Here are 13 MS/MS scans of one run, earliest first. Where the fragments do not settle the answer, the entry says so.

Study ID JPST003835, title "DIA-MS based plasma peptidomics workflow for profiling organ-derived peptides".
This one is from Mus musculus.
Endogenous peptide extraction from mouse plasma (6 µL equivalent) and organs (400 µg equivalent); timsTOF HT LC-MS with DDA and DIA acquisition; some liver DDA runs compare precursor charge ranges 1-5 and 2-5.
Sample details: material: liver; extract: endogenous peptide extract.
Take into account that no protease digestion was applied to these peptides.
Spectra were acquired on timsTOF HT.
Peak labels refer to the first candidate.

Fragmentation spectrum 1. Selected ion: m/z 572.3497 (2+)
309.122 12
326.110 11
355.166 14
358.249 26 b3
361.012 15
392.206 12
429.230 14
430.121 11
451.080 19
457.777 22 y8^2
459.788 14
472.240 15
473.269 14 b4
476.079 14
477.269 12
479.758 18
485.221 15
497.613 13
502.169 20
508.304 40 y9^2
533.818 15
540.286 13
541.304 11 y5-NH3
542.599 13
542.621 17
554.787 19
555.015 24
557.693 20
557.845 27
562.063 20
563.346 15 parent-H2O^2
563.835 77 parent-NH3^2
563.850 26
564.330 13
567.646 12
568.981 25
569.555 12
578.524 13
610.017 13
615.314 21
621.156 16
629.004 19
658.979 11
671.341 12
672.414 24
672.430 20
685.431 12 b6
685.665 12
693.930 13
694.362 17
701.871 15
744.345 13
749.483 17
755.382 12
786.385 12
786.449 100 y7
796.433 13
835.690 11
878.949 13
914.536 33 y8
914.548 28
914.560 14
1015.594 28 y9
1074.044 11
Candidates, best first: {"KTKDIVNGLR": "99%"}
Modified residues: none
Chemical formula: C49H90N16O15
Calculated mass: 1142.6772 Da
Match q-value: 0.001
Protein match: F-actin-capping protein subunit beta (Capzb, P47757)
Residues: 235-244
Residues whose order the peaks leave open: I5-V6, N7-R10

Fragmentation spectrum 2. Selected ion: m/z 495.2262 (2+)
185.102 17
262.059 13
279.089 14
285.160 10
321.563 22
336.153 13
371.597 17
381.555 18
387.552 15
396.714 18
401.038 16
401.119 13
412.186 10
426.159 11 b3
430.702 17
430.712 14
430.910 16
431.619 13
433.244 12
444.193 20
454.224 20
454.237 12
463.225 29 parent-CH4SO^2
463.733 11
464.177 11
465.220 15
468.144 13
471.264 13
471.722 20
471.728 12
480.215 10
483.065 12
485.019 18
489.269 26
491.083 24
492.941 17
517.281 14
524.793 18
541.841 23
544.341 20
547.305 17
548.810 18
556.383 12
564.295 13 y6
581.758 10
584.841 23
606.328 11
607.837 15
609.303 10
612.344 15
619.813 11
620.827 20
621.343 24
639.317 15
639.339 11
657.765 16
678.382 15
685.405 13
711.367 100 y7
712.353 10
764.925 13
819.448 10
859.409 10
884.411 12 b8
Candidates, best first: {"MM(ox)FVKSSGS": "55%", "M(ox)MFVKSSGS": "35%"}

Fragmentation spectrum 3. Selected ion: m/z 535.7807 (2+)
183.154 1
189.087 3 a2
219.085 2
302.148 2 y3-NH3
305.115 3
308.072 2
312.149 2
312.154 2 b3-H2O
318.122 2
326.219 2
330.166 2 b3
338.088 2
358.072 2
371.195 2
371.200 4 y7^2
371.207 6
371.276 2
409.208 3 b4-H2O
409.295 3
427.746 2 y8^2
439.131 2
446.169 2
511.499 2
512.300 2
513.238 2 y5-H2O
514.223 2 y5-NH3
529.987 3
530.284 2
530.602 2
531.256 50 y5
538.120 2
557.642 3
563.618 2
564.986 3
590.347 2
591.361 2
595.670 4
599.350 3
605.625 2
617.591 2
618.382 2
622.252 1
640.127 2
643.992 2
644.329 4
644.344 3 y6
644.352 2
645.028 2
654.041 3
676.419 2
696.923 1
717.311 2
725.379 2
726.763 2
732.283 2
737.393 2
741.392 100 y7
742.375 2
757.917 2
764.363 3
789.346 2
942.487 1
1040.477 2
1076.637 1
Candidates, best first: {"ESIPLPDRGS": "90%"}
Modified residues: none
Chemical formula: C45H75N13O17
Calculated mass: 1069.5404 Da
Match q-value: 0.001
Protein match: Purine nucleoside phosphorylase (Pnp, P23492)
Residues: 280-289
Residues whose order the peaks leave open: E1-S2, P6-S10

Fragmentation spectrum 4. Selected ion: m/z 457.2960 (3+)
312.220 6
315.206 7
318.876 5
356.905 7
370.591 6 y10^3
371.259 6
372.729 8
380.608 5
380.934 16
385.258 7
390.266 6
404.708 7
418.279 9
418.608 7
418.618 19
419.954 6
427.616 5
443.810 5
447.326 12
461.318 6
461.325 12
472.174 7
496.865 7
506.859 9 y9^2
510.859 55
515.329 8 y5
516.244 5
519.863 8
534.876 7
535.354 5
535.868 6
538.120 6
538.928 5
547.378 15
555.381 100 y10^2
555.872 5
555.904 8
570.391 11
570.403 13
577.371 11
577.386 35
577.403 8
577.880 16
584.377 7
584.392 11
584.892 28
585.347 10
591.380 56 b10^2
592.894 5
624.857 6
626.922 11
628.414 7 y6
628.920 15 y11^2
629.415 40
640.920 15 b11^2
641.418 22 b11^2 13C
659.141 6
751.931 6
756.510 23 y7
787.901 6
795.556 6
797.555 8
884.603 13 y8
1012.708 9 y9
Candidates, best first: {"(ac)-AFPKKKLRGLVA": "99%"}
Modified residues: acetylation on the N-terminus
Chemical formula: C65H112N18O14
Calculated mass: 1368.8605 Da
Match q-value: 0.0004
Protein match: N-acetylneuraminate lyase (Npl, Q9DCJ9)
Residues: 2-13
Residues whose order the peaks leave open: R8-L10

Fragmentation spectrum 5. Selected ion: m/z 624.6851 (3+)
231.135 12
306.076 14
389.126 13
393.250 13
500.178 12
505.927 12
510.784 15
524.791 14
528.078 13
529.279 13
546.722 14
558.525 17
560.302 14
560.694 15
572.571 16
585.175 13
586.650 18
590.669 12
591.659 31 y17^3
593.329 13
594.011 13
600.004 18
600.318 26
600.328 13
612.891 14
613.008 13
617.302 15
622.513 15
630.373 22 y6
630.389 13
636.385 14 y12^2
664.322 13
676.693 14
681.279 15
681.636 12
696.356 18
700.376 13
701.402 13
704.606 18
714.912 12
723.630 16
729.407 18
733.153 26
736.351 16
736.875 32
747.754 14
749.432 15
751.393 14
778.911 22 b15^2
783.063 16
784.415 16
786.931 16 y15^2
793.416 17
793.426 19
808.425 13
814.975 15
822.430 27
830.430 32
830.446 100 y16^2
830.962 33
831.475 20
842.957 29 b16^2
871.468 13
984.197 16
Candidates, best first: {"VLSGEDKSNIKAAWGKIG-(amid)": "90%"}
Modified residues: amidation on the C-terminus
Chemical formula: C83H138N24O25
Calculated mass: 1871.0265 Da
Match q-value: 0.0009
Residues whose order the peaks leave open: G4-D6, K7-A12, A13-G15, I17-G18

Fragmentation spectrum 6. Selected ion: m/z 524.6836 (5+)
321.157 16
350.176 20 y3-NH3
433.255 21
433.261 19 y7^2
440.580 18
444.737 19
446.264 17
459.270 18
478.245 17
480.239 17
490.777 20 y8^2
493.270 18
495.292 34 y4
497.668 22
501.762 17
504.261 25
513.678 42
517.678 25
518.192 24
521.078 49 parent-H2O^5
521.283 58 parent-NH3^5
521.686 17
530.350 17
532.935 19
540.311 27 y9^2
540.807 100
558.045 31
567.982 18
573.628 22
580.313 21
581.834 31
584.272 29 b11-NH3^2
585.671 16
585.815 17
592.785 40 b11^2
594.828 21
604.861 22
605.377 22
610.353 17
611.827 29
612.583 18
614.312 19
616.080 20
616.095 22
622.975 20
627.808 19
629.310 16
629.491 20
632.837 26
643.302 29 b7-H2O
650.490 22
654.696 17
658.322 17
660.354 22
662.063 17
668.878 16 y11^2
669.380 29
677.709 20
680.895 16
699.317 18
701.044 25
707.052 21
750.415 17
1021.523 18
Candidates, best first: {"GTSKESAMKTYVEKVDELKKKYG": "90%"}
Modified residues: none
Chemical formula: C115H191N29O38S
Calculated mass: 2618.3626 Da
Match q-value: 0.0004
Protein match: Acyl-CoA-binding protein (Dbi, P31786)
Residues: 64-86
Residues whose order the peaks leave open: G1-Y11, E13-K14, E17-K19, K20-G23

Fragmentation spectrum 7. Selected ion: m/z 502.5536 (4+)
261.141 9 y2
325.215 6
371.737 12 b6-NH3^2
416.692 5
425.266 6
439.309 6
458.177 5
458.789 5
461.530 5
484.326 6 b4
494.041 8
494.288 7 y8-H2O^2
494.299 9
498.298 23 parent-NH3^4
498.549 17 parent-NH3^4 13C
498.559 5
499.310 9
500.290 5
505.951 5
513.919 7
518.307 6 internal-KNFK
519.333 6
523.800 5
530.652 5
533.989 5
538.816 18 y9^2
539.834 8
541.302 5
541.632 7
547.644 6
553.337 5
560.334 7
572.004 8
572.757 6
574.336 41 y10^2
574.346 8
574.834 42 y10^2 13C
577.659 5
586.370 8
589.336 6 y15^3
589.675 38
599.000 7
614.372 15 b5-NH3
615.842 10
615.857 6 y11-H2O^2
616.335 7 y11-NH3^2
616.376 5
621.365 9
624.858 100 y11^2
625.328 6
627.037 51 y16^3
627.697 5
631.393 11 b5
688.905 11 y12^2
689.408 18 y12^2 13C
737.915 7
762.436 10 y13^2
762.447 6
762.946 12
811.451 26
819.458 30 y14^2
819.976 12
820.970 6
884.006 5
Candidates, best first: {"KLKNFKTAATFARRLLE": "99%"}
Modified residues: none
Chemical formula: C92H155N27O23
Calculated mass: 2006.1789 Da
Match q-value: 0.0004
Protein match: Coatomer subunit alpha (Copa, Q8CIE6)
Residues: 1114-1130
Residues whose order the peaks leave open: A9-L15, L16-E17

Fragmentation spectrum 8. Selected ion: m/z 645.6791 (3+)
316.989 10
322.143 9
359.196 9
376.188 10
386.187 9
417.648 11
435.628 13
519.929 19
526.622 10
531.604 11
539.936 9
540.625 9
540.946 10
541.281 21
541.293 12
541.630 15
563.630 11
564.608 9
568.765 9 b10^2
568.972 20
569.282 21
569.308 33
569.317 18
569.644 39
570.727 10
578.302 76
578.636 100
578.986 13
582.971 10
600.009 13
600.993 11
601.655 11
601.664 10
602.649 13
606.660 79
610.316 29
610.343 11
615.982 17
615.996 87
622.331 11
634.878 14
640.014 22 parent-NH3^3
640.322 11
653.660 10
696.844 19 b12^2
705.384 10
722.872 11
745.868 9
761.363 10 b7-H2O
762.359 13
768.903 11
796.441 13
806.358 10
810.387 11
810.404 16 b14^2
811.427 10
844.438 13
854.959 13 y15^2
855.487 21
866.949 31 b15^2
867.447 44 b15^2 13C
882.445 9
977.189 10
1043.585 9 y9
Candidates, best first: {"PEINTSHLDEKQVQLLA": "90%"}
Modified residues: none
Chemical formula: C84H139N23O29
Calculated mass: 1934.0109 Da
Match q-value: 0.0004
Protein match: Isopentenyl-diphosphate Delta-isomerase 1 (Idi1, P58044)
Residues: 2-18
Residues whose order the peaks leave open: P1-E2, I3-L8, D9-E10, K11-Q12, V13-Q14, L16-A17

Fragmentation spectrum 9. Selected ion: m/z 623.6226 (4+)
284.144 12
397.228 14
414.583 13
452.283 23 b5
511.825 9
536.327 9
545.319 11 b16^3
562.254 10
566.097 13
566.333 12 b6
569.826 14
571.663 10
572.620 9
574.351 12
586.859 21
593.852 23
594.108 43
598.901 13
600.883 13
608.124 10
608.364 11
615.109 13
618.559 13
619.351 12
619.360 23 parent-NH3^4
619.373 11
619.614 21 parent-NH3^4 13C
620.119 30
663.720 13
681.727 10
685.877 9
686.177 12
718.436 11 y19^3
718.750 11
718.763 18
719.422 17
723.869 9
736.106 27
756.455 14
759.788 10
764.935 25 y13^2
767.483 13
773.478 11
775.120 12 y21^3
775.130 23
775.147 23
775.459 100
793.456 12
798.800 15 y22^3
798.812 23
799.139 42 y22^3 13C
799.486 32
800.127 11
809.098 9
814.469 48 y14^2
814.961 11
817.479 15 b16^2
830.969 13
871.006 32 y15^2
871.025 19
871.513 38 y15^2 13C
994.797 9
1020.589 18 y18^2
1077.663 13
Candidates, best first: {"PAGILNGKLVSAQIRDRLKNQVT": "90%"}
Modified residues: none
Chemical formula: C108H191N35O32
Calculated mass: 2490.4394 Da
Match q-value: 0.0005
Protein match: C-1-tetrahydrofolate synthase, cytoplasmic (Mthfd1, Q922D8)
Residues: 3-25
Residues whose order the peaks leave open: G3-I4, G7-K8, S11-D16, R17-T23

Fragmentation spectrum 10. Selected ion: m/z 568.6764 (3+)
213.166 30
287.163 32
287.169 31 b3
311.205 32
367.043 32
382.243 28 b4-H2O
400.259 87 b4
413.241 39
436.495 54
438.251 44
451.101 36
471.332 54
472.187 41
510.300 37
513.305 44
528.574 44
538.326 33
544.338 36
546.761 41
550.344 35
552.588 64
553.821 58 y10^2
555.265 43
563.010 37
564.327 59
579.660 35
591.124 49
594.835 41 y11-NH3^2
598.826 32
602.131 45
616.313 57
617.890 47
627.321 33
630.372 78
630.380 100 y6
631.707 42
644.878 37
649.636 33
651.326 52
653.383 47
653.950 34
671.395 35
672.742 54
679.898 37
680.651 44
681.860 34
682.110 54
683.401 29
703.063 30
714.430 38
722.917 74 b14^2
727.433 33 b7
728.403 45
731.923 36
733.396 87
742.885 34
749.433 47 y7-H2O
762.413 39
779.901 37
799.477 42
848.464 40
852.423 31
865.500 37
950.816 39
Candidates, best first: {"TGKLVVELPHPVSSKL": "90%"}
Modified residues: none
Chemical formula: C78H134N20O22
Calculated mass: 1702.9982 Da
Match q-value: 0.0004
Protein match: Prostaglandin reductase-3 (Ptgr3, Q8BGC4)
Residues: 362-377
Residues whose order the peaks leave open: T1-K3, L8-H10, P11-S14, K15-L16

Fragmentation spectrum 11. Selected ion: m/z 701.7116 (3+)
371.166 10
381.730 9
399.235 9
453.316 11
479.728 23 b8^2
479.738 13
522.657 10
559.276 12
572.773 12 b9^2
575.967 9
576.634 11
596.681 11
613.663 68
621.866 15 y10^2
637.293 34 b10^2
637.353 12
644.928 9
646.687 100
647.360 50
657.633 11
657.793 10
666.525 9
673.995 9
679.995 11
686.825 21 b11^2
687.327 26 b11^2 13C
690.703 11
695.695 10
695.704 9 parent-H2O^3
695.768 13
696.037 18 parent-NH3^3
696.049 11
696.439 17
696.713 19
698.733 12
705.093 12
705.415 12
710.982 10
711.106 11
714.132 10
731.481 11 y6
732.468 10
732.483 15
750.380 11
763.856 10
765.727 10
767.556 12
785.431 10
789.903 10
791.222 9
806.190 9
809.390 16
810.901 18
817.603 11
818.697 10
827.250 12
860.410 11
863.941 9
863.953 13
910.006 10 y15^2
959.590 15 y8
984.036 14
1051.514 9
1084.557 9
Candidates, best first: {"HFGRSEFPWEVPKKLVF": "90%"}
Modified residues: none
Chemical formula: C103H147N25O23
Calculated mass: 2102.1102 Da
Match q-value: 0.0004
Protein match: S-adenosylmethionine synthase isoform type-1 (Mat1a, Q91X83)
Residues: 380-396
Residues whose order the peaks leave open: H1-F2, G3-F7, P12-F17

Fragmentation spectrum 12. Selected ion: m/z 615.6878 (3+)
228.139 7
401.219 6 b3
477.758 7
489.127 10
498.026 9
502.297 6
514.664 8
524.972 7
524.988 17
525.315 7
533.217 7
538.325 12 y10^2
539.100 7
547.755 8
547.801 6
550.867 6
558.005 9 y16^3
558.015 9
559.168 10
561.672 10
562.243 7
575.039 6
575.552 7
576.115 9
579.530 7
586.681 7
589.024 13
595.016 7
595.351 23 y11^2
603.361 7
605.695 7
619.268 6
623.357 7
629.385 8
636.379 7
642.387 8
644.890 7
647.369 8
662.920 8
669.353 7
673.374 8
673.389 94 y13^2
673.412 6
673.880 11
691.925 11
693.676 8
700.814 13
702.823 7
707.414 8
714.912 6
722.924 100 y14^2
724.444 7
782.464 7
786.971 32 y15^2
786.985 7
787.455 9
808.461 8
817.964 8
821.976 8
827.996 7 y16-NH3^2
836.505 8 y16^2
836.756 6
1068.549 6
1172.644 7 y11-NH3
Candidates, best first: {"(ac)-MVKVGVNGFGRIGRLVT": "90%"}
Modified residues: acetylation on the N-terminus
Chemical formula: C82H141N25O21S
Calculated mass: 1844.0455 Da
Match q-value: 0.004
Residues whose order the peaks leave open: G5-V6, G8-T17

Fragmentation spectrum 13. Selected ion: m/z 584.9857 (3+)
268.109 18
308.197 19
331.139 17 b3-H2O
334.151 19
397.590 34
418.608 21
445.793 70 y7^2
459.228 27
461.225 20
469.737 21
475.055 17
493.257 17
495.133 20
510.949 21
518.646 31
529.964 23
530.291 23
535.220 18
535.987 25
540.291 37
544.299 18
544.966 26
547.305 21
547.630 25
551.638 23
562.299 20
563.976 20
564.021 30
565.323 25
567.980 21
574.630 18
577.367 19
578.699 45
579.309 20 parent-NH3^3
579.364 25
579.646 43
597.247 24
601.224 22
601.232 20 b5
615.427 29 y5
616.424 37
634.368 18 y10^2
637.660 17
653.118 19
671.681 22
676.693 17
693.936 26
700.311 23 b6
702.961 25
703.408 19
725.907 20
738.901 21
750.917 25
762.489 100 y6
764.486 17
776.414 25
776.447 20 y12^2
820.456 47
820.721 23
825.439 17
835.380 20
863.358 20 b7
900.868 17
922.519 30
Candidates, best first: {"NSFHDVYKFIRLLT": "99%"}
Modified residues: none
Chemical formula: C83H125N21O21
Calculated mass: 1751.9359 Da
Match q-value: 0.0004
Protein match: Kynureninase (Kynu, Q9CXF0)
Residues: 442-455
Residues whose order the peaks leave open: N1-S2, F3-H4, I10-T14